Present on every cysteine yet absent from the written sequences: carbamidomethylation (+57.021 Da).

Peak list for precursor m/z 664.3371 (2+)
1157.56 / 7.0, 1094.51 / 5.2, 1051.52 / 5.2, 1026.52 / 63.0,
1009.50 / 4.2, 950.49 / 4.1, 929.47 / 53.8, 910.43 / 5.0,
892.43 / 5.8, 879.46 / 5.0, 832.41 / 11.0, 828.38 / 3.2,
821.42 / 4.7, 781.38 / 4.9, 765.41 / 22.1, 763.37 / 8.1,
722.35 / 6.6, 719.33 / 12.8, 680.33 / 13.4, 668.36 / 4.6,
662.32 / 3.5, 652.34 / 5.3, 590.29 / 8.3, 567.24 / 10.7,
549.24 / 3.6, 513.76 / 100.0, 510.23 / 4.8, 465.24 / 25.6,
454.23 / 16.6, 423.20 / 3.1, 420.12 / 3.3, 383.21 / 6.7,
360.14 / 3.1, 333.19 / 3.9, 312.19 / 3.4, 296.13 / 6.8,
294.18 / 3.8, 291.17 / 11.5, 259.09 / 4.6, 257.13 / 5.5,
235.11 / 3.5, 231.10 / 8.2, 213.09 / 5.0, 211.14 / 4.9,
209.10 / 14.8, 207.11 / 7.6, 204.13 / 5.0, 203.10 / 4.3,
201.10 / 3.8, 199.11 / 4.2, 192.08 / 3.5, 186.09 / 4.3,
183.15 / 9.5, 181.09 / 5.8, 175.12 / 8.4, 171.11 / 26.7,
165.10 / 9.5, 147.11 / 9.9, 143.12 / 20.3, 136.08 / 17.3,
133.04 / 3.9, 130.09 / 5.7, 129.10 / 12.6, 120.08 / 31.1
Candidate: AVMPPLEQEASR
Posterior probability: 0.99
Precursor mass error: -0.4 ppm
Cleavages seen: 8 of 11
Organism: Mus musculus
Observed mass: 1326.660 Da
Order taken from the database: A1-V2, Q8-E9, A10-S11
Fragment matches: 175.12 = y1, 333.19 = y3, 590.29 = y5, 719.33 = y6, 832.41 = y7, 929.47 = y8, 465.24 = y8++, 1026.52 = y9, 513.76 = y9++, 1157.56 = y10, 171.11 = b2, 1009.50 = y9-NH3, 143.12 = a2, 183.15 = internal PL-CO, 211.14 = internal PL

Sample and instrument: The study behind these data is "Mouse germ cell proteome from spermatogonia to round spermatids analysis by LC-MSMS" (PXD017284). Species sampled: Mus musculus. Proteins were digested with trypsin. Setup: Q Exactive HF, HCD.